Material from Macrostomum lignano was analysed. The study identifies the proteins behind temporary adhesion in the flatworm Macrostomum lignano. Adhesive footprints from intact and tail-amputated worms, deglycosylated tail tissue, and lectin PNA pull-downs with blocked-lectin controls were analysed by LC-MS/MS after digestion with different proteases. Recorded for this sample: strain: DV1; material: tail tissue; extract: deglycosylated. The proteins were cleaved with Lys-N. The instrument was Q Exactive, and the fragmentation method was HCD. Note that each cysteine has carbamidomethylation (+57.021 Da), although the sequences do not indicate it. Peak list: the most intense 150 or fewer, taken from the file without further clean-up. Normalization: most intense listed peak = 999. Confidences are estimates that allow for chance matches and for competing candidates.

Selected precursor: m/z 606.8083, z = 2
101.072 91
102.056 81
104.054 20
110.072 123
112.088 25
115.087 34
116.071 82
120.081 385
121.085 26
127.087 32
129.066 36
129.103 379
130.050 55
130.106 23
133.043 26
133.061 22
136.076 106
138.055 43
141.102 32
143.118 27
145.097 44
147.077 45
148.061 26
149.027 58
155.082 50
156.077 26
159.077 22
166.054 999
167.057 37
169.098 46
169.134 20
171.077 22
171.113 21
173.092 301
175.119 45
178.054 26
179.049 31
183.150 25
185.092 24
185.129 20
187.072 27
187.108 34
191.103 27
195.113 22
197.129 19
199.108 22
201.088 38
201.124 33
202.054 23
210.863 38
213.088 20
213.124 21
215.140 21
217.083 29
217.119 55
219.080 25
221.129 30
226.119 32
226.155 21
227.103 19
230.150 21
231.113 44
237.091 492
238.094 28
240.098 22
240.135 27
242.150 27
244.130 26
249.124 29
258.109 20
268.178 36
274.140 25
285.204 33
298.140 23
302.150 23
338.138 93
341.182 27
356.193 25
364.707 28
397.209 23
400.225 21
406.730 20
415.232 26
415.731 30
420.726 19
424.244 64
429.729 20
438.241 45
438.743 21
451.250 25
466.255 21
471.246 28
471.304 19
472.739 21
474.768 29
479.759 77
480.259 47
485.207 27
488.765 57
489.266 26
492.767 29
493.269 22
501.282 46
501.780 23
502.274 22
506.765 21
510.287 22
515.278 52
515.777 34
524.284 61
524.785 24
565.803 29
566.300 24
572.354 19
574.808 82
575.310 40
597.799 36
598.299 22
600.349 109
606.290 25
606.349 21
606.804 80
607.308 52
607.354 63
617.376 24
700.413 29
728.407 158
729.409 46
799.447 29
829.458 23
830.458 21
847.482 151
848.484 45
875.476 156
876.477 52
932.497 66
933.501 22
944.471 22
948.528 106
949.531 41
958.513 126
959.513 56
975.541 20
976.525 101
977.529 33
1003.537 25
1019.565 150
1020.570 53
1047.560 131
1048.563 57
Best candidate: KRVSEQFTAM[Oxidation]
How sure: 99%
Precursor mass error: +4.3 ppm
Matched intensity: 64%
Bond coverage: 7 of 9
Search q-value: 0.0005
Residues whose order the peaks leave open: K1-R2, V3-S4
Identified fragments:
Q immonium: 101.07
E immonium: 102.06
M immonium: 104.05
R-NH3 immonium: 112.09
F immonium: 120.08
F immonium 13C: 121.09
y1: 166.05
y1 13C: 167.06
internal-VS-H2O: 169.10
y2-CH4SO: 173.09
internal-VS: 187.11
internal-SE: 217.08
y2-H2O: 219.08
internal-FT-CO: 221.13
internal-FT-H2O: 231.11
y2: 237.09
y2 13C: 238.09
internal-EQ-H2O: 240.10
internal-FT: 249.12
internal-EQ: 258.11
b2-NH3: 268.18
y3-CH4SO: 274.14
b2: 285.20
y3: 338.14
b6-NH3(2+): 356.19
b6(2+): 364.71
b7-NH3(2+): 429.73
b7(2+): 438.24
b7(2+) 13C: 438.74
b4: 471.30
b8-H2O(2+): 479.76
b8-H2O(2+) 13C: 480.26
y4: 485.21
b8(2+): 488.77
b8(2+) 13C: 489.27
b9-H2O(2+): 515.28
b9-H2O(2+) 13C: 515.78
b9(2+): 524.28
b9(2+) 13C: 524.79
a5: 572.35
p-CH4SO(2+): 574.81
p-CH4SO(2+) 13C: 575.31
p-H2O(2+): 597.80
p-H2O(2+) 13C: 598.30
b5: 600.35
p(2+): 606.80
p(2+) 13C: 607.31
a6: 700.41
b6: 728.41
b6 13C: 729.41
a7: 847.48
a7 13C: 848.48
b7: 875.48
b7 13C: 876.48
a8: 948.53
a8 13C: 949.53
b8-H2O: 958.51
b8-H2O 13C: 959.51
b8: 976.53
b8 13C: 977.53
a9: 1019.57
a9 13C: 1020.57
b9: 1047.56
b9 13C: 1048.56